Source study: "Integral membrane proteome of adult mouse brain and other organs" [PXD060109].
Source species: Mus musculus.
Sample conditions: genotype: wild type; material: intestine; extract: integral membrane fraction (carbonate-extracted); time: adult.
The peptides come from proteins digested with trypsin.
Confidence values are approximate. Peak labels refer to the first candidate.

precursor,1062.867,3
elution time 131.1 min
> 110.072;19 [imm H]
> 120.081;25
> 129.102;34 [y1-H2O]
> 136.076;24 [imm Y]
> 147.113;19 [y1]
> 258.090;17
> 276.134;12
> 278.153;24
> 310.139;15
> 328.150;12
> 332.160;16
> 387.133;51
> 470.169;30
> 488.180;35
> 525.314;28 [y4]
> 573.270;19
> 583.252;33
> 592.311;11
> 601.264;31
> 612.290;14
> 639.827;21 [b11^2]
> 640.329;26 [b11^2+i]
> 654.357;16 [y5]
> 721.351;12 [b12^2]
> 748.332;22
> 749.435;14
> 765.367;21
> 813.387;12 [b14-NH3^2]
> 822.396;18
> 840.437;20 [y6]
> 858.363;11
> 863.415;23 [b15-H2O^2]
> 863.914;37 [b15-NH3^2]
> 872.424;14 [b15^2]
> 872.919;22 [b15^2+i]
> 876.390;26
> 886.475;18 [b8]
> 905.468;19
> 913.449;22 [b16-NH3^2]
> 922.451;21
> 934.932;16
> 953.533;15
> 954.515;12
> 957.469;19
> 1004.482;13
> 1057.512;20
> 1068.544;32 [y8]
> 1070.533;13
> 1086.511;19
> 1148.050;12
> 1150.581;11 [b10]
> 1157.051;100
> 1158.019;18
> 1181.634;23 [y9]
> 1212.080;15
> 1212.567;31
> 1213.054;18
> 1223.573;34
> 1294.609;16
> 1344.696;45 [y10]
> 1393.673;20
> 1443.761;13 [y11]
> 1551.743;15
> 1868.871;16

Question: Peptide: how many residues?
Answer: 26 residues.

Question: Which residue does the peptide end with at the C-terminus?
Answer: K = lysine.

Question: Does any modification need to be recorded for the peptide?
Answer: No, none to report.

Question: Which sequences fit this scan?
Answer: KGLSSYLHTYQYSNTVYLDLWEHLQK (0.99)
Looks chimeric with: C(+57.02)PETLFQPSFIGMESAGIHETTYNSIMK, charge 3, m/z 1063.50; its peaks: 258.090 [b2] | 278.153 [y2] | 387.133 [b3] | 488.180 [b4] | 592.311 [y5] | 601.264 [b5] | 748.332 [b6] | 876.390 [b7] | 957.469 [y8] | 1086.511 [y9] | 1223.573 [y10] | 1393.673 [y12] | 1551.743 [y14]